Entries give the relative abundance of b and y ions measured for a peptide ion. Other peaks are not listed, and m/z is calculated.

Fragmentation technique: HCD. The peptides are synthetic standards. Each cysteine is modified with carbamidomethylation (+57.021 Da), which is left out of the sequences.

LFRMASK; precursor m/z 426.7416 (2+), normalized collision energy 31
147.113[71] = y1
234.145[47] = y2
261.160[8] = b2
274.654[2] = b4++
305.182[10] = y3
310.173[1] = b5++
353.689[2] = b6++
370.200[21] = y6++
417.261[41] = b3
436.222[11] = y4
548.301[25] = b4
592.324[57] = y5
619.338[80] = b5
706.370[91] = b6
739.392[100] = y6

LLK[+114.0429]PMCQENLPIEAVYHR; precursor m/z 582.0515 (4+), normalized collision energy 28
175.119[6] = y1
227.175[18] = b2
238.124[2] = y3++
287.658[1] = y4++
312.178[7] = y2
323.177[4] = y5++
328.847[3] = y8+++
349.207[4] = b5++
387.698[4] = y6++
429.222[6] = b6++
444.240[3] = y7++
469.313[44] = b3
475.241[23] = y3
492.767[100] = y8++
543.600[5] = y13+++
549.309[14] = y9++
557.773[3] = b8++
574.310[15] = y4
606.330[12] = y10++
614.794[4] = b9++
619.631[19] = y15+++
645.347[25] = y5
670.852[14] = y11++
671.336[18] = b10++
697.407[14] = b5
700.344[21] = y16+++
719.863[1] = b11++
734.881[9] = y12++
738.038[2] = y17+++
774.389[44] = y6
776.405[3] = b12++
814.896[7] = y13++
857.437[5] = b6
887.473[14] = y7
928.943[9] = y15++
984.526[71] = y8
1097.610[3] = y9
1228.581[3] = b9
1341.665[2] = b10

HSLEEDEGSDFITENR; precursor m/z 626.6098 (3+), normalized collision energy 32
175.119[17] = y1
225.098[10] = b2
289.162[21] = y2
316.672[3] = y5++
338.182[4] = b3
418.204[15] = y3
420.672[4] = b7++
449.183[4] = b8++
467.225[16] = b4
519.252[100] = y4
596.267[18] = b5
632.336[54] = y5
711.294[36] = b6
779.405[23] = y6
840.337[20] = b7
894.432[15] = y7
897.358[16] = b8
981.464[4] = y8
984.391[6] = b9
1038.485[9] = y9
1099.417[55] = b10
1246.486[20] = b11

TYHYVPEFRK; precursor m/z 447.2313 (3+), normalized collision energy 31
147.113[3] = y1
225.645[11] = y3++
265.118[3] = b2
283.124[1] = b4++
303.214[4] = y2
332.658[1] = b5++
338.692[54] = y5++
388.227[2] = y6++
402.177[60] = b3
450.282[50] = y3
538.288[20] = y8++
565.241[29] = b4
579.325[42] = y4
664.309[17] = b5
676.378[100] = y5
775.446[19] = y6
938.509[19] = y7

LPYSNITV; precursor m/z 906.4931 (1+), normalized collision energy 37
211.144[100] = b2
219.134[16] = y2
374.207[31] = b3
461.239[29] = b4
575.282[83] = b5
688.366[9] = b6
793.409[2] = y7

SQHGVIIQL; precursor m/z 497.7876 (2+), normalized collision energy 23
132.102[21] = y1
260.160[39] = y2
311.669[6] = b6++
353.157[2] = b3
368.211[24] = b7++
373.245[12] = y3
410.178[2] = b4
432.240[57] = b8++
486.329[2] = y4
509.247[25] = b5
622.331[94] = b6
735.415[100] = b7
779.477[1] = y7
863.473[39] = b8

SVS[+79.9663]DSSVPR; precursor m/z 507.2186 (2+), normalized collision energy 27
175.119[17] = y1
187.108[50] = b2
272.172[59] = y2
354.106[7] = b3
371.240[12] = y3
463.703[6] = y8++
469.133[3] = b4
545.304[47] = y5
556.165[2] = b5
660.331[27] = y6
827.329[100] = y7

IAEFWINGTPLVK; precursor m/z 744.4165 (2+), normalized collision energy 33
147.113[16] = y1
185.128[77] = b2
246.181[15] = y2
314.171[66] = b3
359.265[3] = y3
456.318[100] = y4
461.239[14] = b4
514.300[2] = y9++
557.366[6] = y5
614.387[25] = y6
647.319[13] = b5
728.430[70] = y7
760.403[4] = b6
841.514[67] = y8
874.446[1] = b7
1027.594[45] = y9
1174.662[19] = y10
1303.704[10] = y11
1374.742[6] = y12

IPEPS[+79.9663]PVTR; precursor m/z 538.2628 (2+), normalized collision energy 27
175.119[15] = y1
211.144[11] = b2
276.167[4] = y2
340.187[16] = b3
368.673[24] = y6++
472.288[21] = y4
481.721[100] = y8++
736.339[42] = y6
865.382[5] = y7
962.434[9] = y8